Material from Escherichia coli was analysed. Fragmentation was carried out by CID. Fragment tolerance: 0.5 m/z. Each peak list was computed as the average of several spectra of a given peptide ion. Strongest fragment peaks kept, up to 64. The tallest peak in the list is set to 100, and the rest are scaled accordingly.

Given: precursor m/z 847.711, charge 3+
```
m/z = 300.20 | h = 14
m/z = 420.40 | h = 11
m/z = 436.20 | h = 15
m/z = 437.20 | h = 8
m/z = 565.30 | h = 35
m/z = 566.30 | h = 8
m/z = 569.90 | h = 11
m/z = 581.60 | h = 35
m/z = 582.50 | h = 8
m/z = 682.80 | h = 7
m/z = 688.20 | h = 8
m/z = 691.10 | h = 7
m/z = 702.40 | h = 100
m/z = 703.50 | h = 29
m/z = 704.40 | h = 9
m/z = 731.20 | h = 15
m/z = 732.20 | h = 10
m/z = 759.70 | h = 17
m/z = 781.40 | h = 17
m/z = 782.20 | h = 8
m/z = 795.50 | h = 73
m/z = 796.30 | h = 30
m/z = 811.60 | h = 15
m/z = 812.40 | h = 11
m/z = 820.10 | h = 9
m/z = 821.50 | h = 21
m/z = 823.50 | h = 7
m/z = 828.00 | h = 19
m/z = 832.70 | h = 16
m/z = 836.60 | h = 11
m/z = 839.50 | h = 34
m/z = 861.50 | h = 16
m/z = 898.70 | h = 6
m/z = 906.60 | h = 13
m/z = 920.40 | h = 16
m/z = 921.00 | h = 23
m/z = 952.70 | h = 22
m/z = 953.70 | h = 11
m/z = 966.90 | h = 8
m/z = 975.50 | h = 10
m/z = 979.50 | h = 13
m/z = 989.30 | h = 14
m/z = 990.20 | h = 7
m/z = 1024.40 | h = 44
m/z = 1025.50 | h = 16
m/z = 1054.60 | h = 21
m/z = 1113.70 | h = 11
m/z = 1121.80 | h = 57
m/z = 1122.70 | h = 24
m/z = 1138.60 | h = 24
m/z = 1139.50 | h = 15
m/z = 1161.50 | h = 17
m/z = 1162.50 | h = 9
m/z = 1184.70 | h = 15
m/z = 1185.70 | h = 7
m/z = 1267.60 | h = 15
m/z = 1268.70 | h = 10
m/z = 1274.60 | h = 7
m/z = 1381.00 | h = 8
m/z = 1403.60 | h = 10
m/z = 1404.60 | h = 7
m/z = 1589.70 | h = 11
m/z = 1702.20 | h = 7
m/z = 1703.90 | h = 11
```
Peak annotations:
- 300.20: b_2
- 420.40: y_6++
- 436.20: y_3
- 565.30: y_4
- 566.30: y_4 13C
- 569.90: y_9++
- 581.60: b_9++
- 702.40: y_5
- 703.50: y_5 13C
- 731.20: b_12++
- 759.70: y_12++
- 795.50: b_13++
- 821.50: y_6-H2O
- 839.50: y_6
- 861.50: b_7
- 920.40: b_15++
- 952.70: y_7
- 953.70: y_7 13C
- 989.30: b_16++
- 1024.40: b_8
- 1025.50: b_8 13C
- 1121.80: y_18++
- 1138.60: y_9
- 1139.50: y_9 13C
- 1161.50: b_9
- 1162.50: b_9 13C
- 1267.60: y_10
- 1268.70: y_10 13C
- 1274.60: b_10
- 1381.00: y_11
- 1403.60: b_11
- 1404.60: b_11 13C
- 1589.70: b_13
Interpretation: C[Pyro-carbamidomethyl]RPGMFEYHLEGEIHHEFNR (99%)
Mods: cyclised carbamidomethylation on C1
Share of listed intensity explained: 67%
Protein match: Xaa-Pro aminopeptidase (pepP, P15034)
Species: Escherichia coli